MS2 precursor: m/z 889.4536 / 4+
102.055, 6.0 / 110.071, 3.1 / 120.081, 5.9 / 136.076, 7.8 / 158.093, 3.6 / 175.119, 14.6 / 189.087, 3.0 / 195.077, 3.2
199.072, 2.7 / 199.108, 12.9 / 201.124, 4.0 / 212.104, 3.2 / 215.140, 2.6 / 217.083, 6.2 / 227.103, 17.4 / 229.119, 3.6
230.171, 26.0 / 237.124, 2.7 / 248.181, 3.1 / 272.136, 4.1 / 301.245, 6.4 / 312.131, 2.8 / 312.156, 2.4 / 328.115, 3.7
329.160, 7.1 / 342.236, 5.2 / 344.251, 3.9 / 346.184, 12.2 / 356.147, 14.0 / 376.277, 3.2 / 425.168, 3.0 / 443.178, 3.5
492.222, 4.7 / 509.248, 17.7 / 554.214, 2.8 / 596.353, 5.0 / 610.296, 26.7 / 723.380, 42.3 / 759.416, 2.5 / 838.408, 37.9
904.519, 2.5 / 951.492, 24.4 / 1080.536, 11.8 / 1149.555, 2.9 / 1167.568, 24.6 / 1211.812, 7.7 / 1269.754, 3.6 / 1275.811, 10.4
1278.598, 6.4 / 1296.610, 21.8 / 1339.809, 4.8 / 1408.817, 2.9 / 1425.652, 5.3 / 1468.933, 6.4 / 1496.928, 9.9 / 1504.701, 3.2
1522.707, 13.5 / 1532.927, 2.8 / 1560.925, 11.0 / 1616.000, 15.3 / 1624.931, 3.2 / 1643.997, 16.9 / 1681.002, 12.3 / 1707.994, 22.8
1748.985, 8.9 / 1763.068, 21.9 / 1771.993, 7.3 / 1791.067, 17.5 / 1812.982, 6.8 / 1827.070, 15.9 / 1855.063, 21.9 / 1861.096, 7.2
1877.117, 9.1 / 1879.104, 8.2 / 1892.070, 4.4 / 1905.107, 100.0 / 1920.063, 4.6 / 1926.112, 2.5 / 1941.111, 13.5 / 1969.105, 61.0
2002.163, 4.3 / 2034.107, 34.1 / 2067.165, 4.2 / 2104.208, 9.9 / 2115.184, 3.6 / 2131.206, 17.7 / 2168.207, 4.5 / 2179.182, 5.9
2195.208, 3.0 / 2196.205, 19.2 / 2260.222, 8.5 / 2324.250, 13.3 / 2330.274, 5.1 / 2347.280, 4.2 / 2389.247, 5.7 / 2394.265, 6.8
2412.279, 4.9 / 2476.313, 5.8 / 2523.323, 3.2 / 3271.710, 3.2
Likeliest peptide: [TMT6plex]-M[Oxidation]M[Oxidation]TK[TMT6plex]K[TMT6plex]PGMFFNPEESELDLTYGNR
Estimated confidence: 0.80
Competing matches: [TMT6plex]-MM[Oxidation]TK[TMT6plex]K[TMT6plex]PGM[Oxidation]FFNPEESELDLTYGNR, 0.10
Same sequence; the site is what is uncertain.
Neutral mass: 3553.785 Da
Interpreted peaks, assuming the first: {"102.055": "immonium E", "120.081": "immonium F", "136.076": "immonium Y", "158.093": "y1-17", "175.119": "y1", "230.171": "whole tag", "272.136": "y2-17", "329.160": "y3-17", "346.184": "y3", "356.147": "internal PEE", "443.178": "internal PEES", "492.222": "y4-17", "509.248": "y4", "610.296": "y5", "723.380": "y6", "838.408": "y7", "951.492": "y8", "1080.536": "y9", "1149.555": "y10-18", "1167.568": "y10", "1275.811": "b5-64", "1278.598": "y11-18", "1296.610": "y11", "1339.809": "b5", "1425.652": "y12", "1504.701": "y13-18", "1522.707": "y13", "1560.925": "b8-64", "1624.931": "b8", "1707.994": "b9-64", "1771.993": "b9", "1855.063": "b10-64", "1969.105": "b11-64", "2195.208": "b13-64", "2324.250": "b14-64"}

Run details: The sample originates from Homo sapiens. Experimental condition: strain: iPSC line with NKX2-1 GFP and SFTPC tdTomato reporters; material: iPSC-derived alveolar epithelial type 2 cells; genotype: doxycycline-inducible KRAS G12D in AAVS1; extract: whole proteome; tmt mix: doxycycline vs vehicle. The protein sample was treated with trypsin for digestion. Tandem mass spectra were obtained on Q Exactive HF-X. Charge deconvolution was applied to those fragments whose charge was readable.